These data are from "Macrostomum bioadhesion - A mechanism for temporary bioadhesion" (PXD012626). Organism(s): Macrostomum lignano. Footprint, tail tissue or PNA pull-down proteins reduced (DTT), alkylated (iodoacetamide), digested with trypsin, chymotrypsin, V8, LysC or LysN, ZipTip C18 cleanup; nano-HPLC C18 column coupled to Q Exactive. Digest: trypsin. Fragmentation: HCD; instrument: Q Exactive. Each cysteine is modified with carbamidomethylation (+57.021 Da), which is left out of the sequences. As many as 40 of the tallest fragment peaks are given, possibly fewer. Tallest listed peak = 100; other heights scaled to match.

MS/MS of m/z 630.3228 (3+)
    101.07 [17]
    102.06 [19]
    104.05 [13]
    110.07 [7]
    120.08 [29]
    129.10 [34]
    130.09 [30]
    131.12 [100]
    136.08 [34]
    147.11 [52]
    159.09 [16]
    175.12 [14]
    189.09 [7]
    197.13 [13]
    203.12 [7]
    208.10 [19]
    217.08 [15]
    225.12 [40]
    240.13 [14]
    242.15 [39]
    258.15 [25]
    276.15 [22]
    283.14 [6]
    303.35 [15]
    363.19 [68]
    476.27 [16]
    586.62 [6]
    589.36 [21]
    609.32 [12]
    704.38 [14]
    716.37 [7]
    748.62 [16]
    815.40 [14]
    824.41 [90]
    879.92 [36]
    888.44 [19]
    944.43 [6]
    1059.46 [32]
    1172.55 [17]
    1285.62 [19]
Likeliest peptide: LQSEVDRLEDDLLSEK [very high, 99%]
Modifications: none; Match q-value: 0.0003; Observed mass: 1887.947 Da; Order taken from the database: S3-E4, V5-D6, R7-D10
Peak labels: 101.07 Q immonium, 102.06 E immonium, 129.10 y(1)-H2O, 130.09 y(1)-NH3, 147.11 y(1), 189.09 int SE-CO, 217.08 int SE, 225.12 b(2)-NH3, 242.15 b(2), 258.15 y(2)-H2O, 276.15 y(2), 363.19 y(3), 476.27 y(4), 589.36 y(5), 609.32 y(10)++, 704.38 y(6), 716.37 y(12)++, 815.40 y(14)-H2O++, 824.41 y(14)++, 879.92 y(15)-NH3++, 888.44 y(15)++